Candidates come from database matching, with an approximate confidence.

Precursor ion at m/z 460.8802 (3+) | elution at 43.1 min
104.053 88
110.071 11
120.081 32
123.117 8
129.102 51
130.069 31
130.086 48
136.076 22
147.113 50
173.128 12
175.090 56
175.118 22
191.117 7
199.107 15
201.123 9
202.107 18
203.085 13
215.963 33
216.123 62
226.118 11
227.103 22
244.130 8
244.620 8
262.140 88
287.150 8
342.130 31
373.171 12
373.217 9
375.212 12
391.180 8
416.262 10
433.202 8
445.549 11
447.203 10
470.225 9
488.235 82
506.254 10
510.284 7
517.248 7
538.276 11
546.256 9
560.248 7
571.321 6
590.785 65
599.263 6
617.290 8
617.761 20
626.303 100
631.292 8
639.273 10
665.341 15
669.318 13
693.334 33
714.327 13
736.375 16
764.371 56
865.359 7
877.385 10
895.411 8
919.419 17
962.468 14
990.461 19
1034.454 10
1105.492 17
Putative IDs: unknown

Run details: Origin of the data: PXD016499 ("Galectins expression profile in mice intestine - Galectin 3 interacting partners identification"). Organism: Mus musculus. Sample conditions: strain: C57BL/6; material: jejunum enterocytes. Cleavage enzyme: trypsin. Precursor fragmentation: HCD.